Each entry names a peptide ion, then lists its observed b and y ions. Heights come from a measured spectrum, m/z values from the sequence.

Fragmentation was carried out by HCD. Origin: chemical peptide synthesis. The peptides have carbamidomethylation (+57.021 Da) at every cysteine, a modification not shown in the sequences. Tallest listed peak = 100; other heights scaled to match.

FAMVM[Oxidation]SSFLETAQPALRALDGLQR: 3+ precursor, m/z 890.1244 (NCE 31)
```
175.119 -> I=21 (y1)
219.113 -> I=65 (b2)
303.178 -> I=2 (y2)
350.153 -> I=42 (b3)
449.222 -> I=9 (b4)
473.283 -> I=100 (y4)
596.257 -> I=4 (b5)
605.357 -> I=20 (y11++)
669.386 -> I=9 (y12++)
704.905 -> I=18 (y13++)
755.428 -> I=36 (y14++)
772.431 -> I=4 (y7)
819.950 -> I=42 (y15++)
876.492 -> I=52 (y16++)
950.026 -> I=47 (y17++)
993.542 -> I=42 (y18++)
1037.058 -> I=96 (y19++)
1110.576 -> I=45 (y20++)
1160.110 -> I=14 (y21++)
1225.630 -> I=5 (y22++)
```

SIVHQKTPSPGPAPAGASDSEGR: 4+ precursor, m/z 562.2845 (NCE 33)
```
175.119 -> I=4 (y1)
201.123 -> I=5 (b2)
224.611 -> I=1 (y4++)
232.140 -> I=17 (y2)
300.192 -> I=1 (b3)
325.641 -> I=3 (y6++)
361.183 -> I=11 (y3)
397.730 -> I=1 (b7++)
434.238 -> I=6 (b13+++)
437.251 -> I=8 (b4)
448.215 -> I=52 (y4)
466.589 -> I=2 (b14+++)
473.715 -> I=11 (y10++)
490.268 -> I=3 (b15+++)
509.276 -> I=4 (b16+++)
563.242 -> I=56 (y5)
565.309 -> I=7 (b5)
566.809 -> I=25 (b11++)
615.336 -> I=5 (b12++)
634.797 -> I=1 (y14++)
650.274 -> I=67 (y6)
650.854 -> I=100 (b13++)
693.404 -> I=2 (b6)
699.380 -> I=3 (b14++)
721.311 -> I=8 (y7)
734.899 -> I=9 (b15++)
763.410 -> I=35 (b16++)
778.333 -> I=31 (y8)
798.928 -> I=8 (b17++)
849.370 -> I=14 (y9)
946.422 -> I=4 (y10)
978.537 -> I=3 (b9)
1132.611 -> I=2 (b11)
1300.701 -> I=2 (b13)
```

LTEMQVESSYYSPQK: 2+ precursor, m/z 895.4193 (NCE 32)
```
147.113 -> I=5 (y1)
215.139 -> I=19 (b2)
275.171 -> I=7 (y2)
344.182 -> I=33 (b3)
372.224 -> I=100 (y3)
459.256 -> I=55 (y4)
475.222 -> I=10 (b4)
603.281 -> I=11 (b5)
622.320 -> I=21 (y5)
658.312 -> I=2 (y11++)
702.349 -> I=5 (b6)
785.383 -> I=15 (y6)
831.392 -> I=2 (b7)
872.415 -> I=18 (y7)
918.424 -> I=1 (b8)
959.447 -> I=43 (y8)
1088.490 -> I=73 (y9)
1187.558 -> I=59 (y10)
1315.616 -> I=25 (y11)
1446.657 -> I=14 (y12)
1575.700 -> I=6 (y13)
1676.747 -> I=1 (y14)
```

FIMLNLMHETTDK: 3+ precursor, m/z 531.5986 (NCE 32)
```
147.113 -> I=16 (y1)
261.160 -> I=41 (b2)
262.140 -> I=9 (y2)
363.187 -> I=7 (y3)
365.672 -> I=7 (y6++)
431.192 -> I=5 (y7++)
464.235 -> I=16 (y4)
487.734 -> I=7 (y8++)
544.756 -> I=41 (y9++)
593.278 -> I=21 (y5)
601.298 -> I=48 (y10++)
666.818 -> I=100 (y11++)
723.360 -> I=13 (y12++)
730.337 -> I=65 (y6)
861.377 -> I=59 (y7)
974.461 -> I=27 (y8)
1088.504 -> I=59 (y9)
1201.588 -> I=16 (y10)
```

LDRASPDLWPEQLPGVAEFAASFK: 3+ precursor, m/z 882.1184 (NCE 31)
```
147.113 -> I=2 (y1)
294.181 -> I=3 (y2)
378.188 -> I=1 (b7++)
381.213 -> I=4 (y3)
385.219 -> I=1 (b3)
400.203 -> I=1 (y7++)
434.730 -> I=2 (b8++)
452.250 -> I=4 (y4)
456.257 -> I=1 (b4)
485.256 -> I=1 (y9++)
513.766 -> I=4 (y10++)
523.287 -> I=5 (y5)
527.769 -> I=7 (b9++)
543.289 -> I=6 (b5)
562.293 -> I=44 (y11++)
576.296 -> I=5 (b10++)
618.835 -> I=4 (y12++)
640.341 -> I=1 (b6)
640.817 -> I=2 (b11++)
670.356 -> I=7 (y6)
682.864 -> I=1 (y13++)
704.846 -> I=8 (b12++)
747.385 -> I=2 (y14++)
755.368 -> I=19 (b7)
761.388 -> I=13 (b13++)
795.912 -> I=12 (y15++)
799.398 -> I=6 (y7)
868.452 -> I=33 (b8)
870.436 -> I=16 (y8)
888.951 -> I=3 (y16++)
923.478 -> I=1 (b17++)
969.504 -> I=3 (y9)
1026.526 -> I=23 (y10)
1054.532 -> I=88 (b9)
1123.578 -> I=100 (y11)
1151.584 -> I=1 (b10)
1236.662 -> I=7 (y12)
1280.627 -> I=7 (b11)
1364.721 -> I=3 (y13)
1408.686 -> I=8 (b12)
1493.763 -> I=7 (y14)
1521.770 -> I=10 (b13)
1590.816 -> I=7 (y15)
```

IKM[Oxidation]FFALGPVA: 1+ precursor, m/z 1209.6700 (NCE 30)
```
242.186 -> I=16 (b2)
286.176 -> I=17 (y3)
343.198 -> I=24 (y4)
456.282 -> I=14 (y5)
536.290 -> I=33 (b4)
683.359 -> I=41 (b5)
754.396 -> I=100 (b6)
867.480 -> I=83 (b7)
924.501 -> I=59 (b8)
1096.586 -> I=14 (y10)
1120.622 -> I=21 (b10)
```

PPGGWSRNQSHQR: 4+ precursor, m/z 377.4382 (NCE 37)
```
175.119 -> I=100 (y1)
303.178 -> I=30 (y2)
440.236 -> I=24 (y3)
506.755 -> I=23 (y8++)
527.268 -> I=27 (y4)
628.306 -> I=18 (y10++)
656.816 -> I=83 (y11++)
```

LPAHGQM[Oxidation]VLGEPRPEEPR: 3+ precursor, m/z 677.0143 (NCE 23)
```
175.119 -> I=2 (y1)
211.144 -> I=2 (b2)
272.172 -> I=74 (y2)
401.214 -> I=2 (y3)
419.240 -> I=7 (b4)
440.735 -> I=32 (y7++)
805.901 -> I=24 (y14++)
814.914 -> I=6 (b15++)
874.431 -> I=9 (y15++)
879.436 -> I=100 (b16++)
909.949 -> I=14 (y16++)
1149.572 -> I=12 (b11)
```

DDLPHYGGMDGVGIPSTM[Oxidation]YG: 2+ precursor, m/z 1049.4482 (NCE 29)
```
239.103 -> I=15 (y2)
386.138 -> I=12 (y3)
441.198 -> I=1 (b4)
487.186 -> I=7 (y4)
574.218 -> I=2 (y5)
578.257 -> I=11 (b5)
657.775 -> I=2 (b13++)
671.271 -> I=100 (y6)
714.317 -> I=2 (b14++)
741.320 -> I=15 (b6)
784.355 -> I=3 (y7)
798.342 -> I=5 (b7)
841.376 -> I=1 (y8)
855.363 -> I=3 (b8)
930.401 -> I=2 (b18++)
986.404 -> I=3 (b9)
1101.431 -> I=7 (b10)
1158.452 -> I=4 (b11)
1257.521 -> I=8 (b12)
1314.542 -> I=16 (b13)
1427.626 -> I=25 (b14)
```

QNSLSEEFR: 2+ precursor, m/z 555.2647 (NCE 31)
```
175.119 -> I=8 (y1)
243.109 -> I=8 (b2)
322.187 -> I=25 (y2)
330.141 -> I=4 (b3)
334.156 -> I=1 (y5++)
390.698 -> I=1 (y6++)
434.214 -> I=1 (y7++)
443.225 -> I=1 (b4)
451.230 -> I=15 (y3)
580.273 -> I=22 (y4)
667.305 -> I=100 (y5)
780.389 -> I=20 (y6)
867.421 -> I=40 (y7)
981.464 -> I=10 (y8)
```

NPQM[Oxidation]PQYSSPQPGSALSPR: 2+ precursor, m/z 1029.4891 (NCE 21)
```
212.103 -> I=4 (b2)
272.172 -> I=30 (y2)
340.162 -> I=14 (b3)
359.204 -> I=27 (y3)
472.288 -> I=8 (y4)
487.197 -> I=100 (b4)
543.325 -> I=10 (y5)
630.357 -> I=3 (y6)
687.378 -> I=4 (y7)
712.308 -> I=8 (b6)
784.431 -> I=62 (y8)
786.394 -> I=13 (y15++)
859.912 -> I=17 (y16++)
875.372 -> I=13 (b7)
923.941 -> I=57 (y17++)
962.404 -> I=13 (b8)
972.468 -> I=57 (y18++)
1009.543 -> I=49 (y10)
1049.436 -> I=19 (b9)
1096.575 -> I=25 (y11)
1183.607 -> I=28 (y12)
1274.547 -> I=25 (b11)
1346.670 -> I=11 (y13)
1515.653 -> I=2 (b14)
1571.781 -> I=81 (y15)
1699.774 -> I=7 (b16)
1718.817 -> I=10 (y16)
1786.807 -> I=8 (b17)
```